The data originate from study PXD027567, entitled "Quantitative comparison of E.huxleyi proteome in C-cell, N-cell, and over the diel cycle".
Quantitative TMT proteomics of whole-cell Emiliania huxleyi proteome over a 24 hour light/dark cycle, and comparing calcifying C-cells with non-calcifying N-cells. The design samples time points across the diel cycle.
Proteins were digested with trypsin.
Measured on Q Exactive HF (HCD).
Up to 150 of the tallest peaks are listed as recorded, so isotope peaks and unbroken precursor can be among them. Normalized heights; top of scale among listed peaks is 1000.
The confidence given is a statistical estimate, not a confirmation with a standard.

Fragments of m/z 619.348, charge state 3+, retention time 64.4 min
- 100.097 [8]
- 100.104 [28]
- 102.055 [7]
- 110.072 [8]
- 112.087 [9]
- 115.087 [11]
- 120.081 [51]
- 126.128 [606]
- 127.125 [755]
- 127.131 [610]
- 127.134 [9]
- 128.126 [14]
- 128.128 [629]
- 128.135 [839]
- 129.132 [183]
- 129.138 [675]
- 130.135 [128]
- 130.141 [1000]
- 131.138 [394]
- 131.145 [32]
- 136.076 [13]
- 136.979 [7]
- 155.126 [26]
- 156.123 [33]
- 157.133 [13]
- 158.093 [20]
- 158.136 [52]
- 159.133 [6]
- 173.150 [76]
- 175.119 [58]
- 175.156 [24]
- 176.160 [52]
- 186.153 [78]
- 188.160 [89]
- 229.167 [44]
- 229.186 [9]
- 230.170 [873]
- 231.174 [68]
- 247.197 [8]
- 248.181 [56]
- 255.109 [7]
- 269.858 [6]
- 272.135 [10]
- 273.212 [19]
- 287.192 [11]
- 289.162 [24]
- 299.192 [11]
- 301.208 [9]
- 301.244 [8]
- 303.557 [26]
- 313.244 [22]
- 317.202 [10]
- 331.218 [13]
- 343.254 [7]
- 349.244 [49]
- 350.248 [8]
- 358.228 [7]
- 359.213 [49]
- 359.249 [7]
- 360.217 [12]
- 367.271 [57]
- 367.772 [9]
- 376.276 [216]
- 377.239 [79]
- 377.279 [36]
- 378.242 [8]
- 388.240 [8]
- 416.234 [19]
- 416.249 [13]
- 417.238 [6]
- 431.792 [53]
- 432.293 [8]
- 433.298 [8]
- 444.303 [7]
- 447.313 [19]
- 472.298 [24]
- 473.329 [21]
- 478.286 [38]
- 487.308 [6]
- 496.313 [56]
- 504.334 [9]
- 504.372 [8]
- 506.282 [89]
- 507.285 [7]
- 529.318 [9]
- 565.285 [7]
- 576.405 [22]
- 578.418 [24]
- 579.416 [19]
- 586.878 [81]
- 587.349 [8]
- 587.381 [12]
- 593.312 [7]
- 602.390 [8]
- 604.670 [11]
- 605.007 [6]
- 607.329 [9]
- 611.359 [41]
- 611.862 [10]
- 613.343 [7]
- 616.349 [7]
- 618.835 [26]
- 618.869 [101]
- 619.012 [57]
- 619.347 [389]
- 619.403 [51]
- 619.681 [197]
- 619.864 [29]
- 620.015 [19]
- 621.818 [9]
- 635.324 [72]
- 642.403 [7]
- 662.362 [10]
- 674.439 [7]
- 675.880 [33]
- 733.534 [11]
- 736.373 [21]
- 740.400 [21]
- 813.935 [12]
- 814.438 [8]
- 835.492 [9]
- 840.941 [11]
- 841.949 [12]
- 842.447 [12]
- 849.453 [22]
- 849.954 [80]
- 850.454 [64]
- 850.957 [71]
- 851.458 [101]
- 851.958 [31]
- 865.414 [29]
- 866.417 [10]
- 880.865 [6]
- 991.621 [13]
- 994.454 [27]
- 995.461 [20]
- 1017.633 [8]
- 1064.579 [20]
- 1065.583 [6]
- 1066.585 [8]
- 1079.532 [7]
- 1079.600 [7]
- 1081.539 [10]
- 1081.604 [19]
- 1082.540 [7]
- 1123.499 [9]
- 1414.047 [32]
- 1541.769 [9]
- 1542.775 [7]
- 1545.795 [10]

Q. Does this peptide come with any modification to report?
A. Yes. Modification entry: a TMT 6/10/11-plex tag on the N-terminus, a TMT 6/10/11-plex tag on K8 and a TMT 6/10/11-plex tag on K9.

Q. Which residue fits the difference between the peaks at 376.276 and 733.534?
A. The observed gap, 357.258, agrees with the residue mass of lysine (K) with a TMT 6/10/11-plex tag, 357.258.

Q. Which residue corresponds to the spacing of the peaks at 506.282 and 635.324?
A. It works out to 129.042, which fits glutamate (E) (residue mass 129.043).

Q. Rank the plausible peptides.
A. [TMT6plex]-FEETEEEK[TMT6plex]K[TMT6plex] [99%]

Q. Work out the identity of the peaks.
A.
mz,ion
102.055,imm E
120.081,imm F
126.128,tag reporter
127.125,tag reporter
127.131,tag reporter
127.134,tag reporter
128.126,tag reporter
128.128,tag reporter
128.135,tag reporter
129.132,tag reporter
129.138,tag reporter
130.135,tag reporter
130.141,tag reporter
131.138,tag reporter
131.145,tag reporter
230.170,intact tag
231.174,intact tag isotope
349.244,a1
350.248,a1 isotope
359.249,y1-NH3
367.271,y2++
367.772,y2++ isotope
376.276,y1
377.239,b1
377.279,y1 isotope
378.242,b1 isotope
431.792,y3++
432.293,y3++ isotope
478.286,a2
487.308,y4-H2O++
496.313,y4++
506.282,b2
507.285,b2 isotope
607.329,a3
611.359,y6++
611.862,y6++ isotope
613.343,p-H2O+++
616.349,internal-EEK[TMT6plex]
619.347,p+++
619.681,p+++ isotope
620.015,p+++ 2nd isotope
635.324,b3
675.880,y7++
733.534,y2
736.373,b4
740.400,y8++
865.414,b5
866.417,b5 isotope
991.621,y4
994.454,b6
995.461,b6 isotope
1123.499,b7